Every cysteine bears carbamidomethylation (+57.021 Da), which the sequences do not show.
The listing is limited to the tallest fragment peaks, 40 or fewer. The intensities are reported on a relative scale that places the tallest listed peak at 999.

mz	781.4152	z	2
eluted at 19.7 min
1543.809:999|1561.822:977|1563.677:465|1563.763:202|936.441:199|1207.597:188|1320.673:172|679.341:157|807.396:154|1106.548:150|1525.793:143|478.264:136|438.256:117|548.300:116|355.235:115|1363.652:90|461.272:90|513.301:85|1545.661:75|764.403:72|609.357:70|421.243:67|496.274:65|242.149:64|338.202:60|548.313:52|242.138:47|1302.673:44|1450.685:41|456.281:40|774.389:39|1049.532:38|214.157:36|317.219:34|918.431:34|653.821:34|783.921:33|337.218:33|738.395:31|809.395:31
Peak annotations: 1561.822 -> precursor+, 936.441 -> y9+, 1207.597 -> y12+, 1320.673 -> y13+, 679.341 -> y7+, 807.396 -> y8+, 1106.548 -> y11+, 548.300 -> y6+, 355.235 -> b3+, 461.272 -> y5+, 513.301 -> b5+, 609.357 -> b6-NH3+, 496.274 -> b5-NH3+, 242.149 -> b2+, 338.202 -> b3-NH3+, 1302.673 -> y13-H2O+, 456.281 -> b4+, 1049.532 -> y10+, 214.157 -> a2+, 317.219 -> y3+, 918.431 -> y9-H2O+, 337.218 -> b3-H2O+, 738.395 -> b7-NH3+
Peptide: QILTGLEQMSGSIGK, near certain, 99%
Bond coverage: 10 of 14; Species: Akkermansia muciniphila; Neutral mass: 1560.816 Da; Order taken from the database: Q1-I2, G11-S12, I13-K15

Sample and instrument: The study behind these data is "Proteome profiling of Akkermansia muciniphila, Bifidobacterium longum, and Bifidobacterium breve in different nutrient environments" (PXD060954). Sample source (organism): Akkermansia muciniphila ATCC BAA-835. Sample details: strain: ATCC BAA-835; treatment: monoculture; medium: BHI base medium; material: cell pellet; time: 24 h. For digestion, trypsin was used. The mass spectrometer used for acquisition was timsTOF Pro.